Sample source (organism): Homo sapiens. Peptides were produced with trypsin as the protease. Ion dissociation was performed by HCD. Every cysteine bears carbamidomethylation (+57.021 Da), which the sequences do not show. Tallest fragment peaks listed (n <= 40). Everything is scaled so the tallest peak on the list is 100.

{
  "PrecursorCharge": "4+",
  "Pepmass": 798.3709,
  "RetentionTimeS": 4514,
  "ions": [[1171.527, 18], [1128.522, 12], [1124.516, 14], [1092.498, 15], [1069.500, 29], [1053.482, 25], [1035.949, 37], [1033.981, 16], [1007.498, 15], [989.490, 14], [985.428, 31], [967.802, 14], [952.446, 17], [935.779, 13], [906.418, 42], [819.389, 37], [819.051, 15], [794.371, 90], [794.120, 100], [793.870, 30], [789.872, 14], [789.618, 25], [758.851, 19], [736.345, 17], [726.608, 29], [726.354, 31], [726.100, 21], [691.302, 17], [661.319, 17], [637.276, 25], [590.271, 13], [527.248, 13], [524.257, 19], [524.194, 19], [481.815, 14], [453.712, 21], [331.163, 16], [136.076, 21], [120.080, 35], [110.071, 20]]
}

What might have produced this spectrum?
1) (ac)-CSPHLVLSALTSDNHGATYAFSGTHYWR, probability 99%

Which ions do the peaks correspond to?
y3+ (524.26) | y4+ (661.32) | y4++ (331.16) | y6+ (819.39) | y7+ (906.42) | y7++ (453.71) | y8+ (1053.48) | y8++ (527.25) | y9+ (1124.52) | y13++ (758.85) | y17++ (985.43) | y18++ (1035.95) | y19++ (1092.50) | y21++ (1171.53) | y22+++ (819.05) | y26+++ (967.80) | y26++++ (726.10) | b4+ (524.19) | b5+ (637.28) | b6+ (736.35) | b9+ (1007.50) | b18++ (952.45) | b19++ (1033.98) | b20++ (1069.50) | b9-H2O+ (989.49) | p-H2O++++ (793.87) | p-NH3++++ (794.12) | Imm-H (110.07) | Imm-F (120.08) | Imm-Y (136.08) | y26++++ isotope (726.35) | y26++++ 2nd isotope (726.61) | p-NH3++++ isotope (794.37)